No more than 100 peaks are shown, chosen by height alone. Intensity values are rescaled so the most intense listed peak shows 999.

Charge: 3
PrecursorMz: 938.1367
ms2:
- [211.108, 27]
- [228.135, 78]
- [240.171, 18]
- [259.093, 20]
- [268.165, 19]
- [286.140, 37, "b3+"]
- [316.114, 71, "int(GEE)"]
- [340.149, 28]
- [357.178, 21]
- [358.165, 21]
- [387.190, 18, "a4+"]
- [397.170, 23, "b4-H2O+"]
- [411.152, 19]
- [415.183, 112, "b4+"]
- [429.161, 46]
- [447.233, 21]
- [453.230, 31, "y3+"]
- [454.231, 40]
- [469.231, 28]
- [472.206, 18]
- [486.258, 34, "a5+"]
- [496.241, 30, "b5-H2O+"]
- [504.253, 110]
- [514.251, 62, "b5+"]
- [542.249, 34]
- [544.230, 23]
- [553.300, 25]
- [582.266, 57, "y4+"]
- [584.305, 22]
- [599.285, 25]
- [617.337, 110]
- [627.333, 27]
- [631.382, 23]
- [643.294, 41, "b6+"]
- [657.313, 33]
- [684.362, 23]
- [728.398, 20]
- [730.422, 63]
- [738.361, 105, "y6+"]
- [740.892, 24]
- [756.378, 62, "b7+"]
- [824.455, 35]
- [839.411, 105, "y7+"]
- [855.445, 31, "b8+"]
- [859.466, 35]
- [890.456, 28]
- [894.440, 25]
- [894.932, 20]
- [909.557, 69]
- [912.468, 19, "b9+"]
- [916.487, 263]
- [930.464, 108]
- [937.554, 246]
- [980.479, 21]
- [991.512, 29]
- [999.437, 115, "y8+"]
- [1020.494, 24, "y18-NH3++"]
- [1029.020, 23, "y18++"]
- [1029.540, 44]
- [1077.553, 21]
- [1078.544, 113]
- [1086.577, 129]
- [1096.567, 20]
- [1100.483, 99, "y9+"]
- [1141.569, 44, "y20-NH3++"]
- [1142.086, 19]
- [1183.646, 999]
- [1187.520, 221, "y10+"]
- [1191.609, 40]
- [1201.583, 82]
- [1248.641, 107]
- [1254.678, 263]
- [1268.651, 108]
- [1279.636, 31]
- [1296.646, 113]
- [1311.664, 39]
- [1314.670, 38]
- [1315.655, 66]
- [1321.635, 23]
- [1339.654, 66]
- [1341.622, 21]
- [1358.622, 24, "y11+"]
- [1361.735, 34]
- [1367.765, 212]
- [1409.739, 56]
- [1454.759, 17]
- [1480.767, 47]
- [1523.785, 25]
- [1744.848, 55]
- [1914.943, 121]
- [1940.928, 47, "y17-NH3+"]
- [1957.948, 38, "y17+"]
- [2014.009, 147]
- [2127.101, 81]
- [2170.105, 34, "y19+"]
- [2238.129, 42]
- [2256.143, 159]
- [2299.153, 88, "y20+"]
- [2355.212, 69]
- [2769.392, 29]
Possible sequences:
1) VGEEVEIVGIKETAK[+43.0058]STC[+57.0215]TGVEMFR - 90%
Mods: carbamylation on K15 and carbamidomethylation on C18 | Molecular formula: C119H198N32O42S2 | Mass error: +3.5 ppm | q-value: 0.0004 | Observed mass: 2811.388 Da | Order taken from the database: V1-E3, I10-A14, G20-V21, M23-R25

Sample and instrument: The sample was sourced from Enterobacter cloacae. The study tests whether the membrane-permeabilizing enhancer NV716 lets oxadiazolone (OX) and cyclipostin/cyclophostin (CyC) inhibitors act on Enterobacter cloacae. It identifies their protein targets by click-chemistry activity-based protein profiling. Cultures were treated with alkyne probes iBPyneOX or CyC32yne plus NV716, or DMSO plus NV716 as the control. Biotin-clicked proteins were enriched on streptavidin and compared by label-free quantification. Digestion protease: trypsin. Instrument for these spectra: Q Exactive Plus. Fragment peaks have been charge-reduced to 1+ wherever their charge could be determined.